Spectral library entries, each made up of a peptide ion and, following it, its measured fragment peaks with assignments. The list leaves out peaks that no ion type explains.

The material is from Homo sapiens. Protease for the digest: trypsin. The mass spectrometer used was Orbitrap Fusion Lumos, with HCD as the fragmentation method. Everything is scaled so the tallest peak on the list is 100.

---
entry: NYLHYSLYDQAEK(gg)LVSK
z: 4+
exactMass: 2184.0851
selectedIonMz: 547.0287
mz_values: [216.132, 234.145, 250.118, 278.112, 333.213, 446.298, 500.283, 566.310, 647.835, 688.438, 817.479, 888.509, 999.557]
intensity_values: [28, 100, 55, 27, 47, 31, 62, 45, 78, 31, 67, 68, 42]
ann: ["y2-H2O", "y2", "a2", "b2", "y3", "y4", "y8-NH3(2+)", "y9(2+)", "y10(2+)", "y5", "y6", "y7", "y8-NH3"]
Certainty: very high, 99%

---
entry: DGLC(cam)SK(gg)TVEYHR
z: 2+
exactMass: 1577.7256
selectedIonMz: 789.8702
mz_values: [175.118, 475.242, 604.281, 647.309, 647.815, 703.356, 732.368, 781.359, 804.408, 1046.548, 1133.571, 1293.594]
intensity_values: [43, 46, 37, 35, 47, 54, 41, 44, 100, 33, 79, 31]
ann: ["y1", "y3", "y4", "y9(2+)", "y9(2+) isotope", "y5", "y11(2+)", "precursor-NH3(2+)", "y6", "y7", "y8", "y9"]
Certainty: very high, 99%

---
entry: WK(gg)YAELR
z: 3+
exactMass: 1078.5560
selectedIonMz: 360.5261
mz_values: [112.086, 136.075, 158.092, 159.091, 175.119, 288.203, 488.285, 651.347]
intensity_values: [4, 4, 33, 5, 100, 6, 4, 4]
ann: ["imm. R-NH3", "imm. Y", "y1-NH3", "imm. W", "y1", "y2", "y4", "y5"]
Certainty: very high, 98%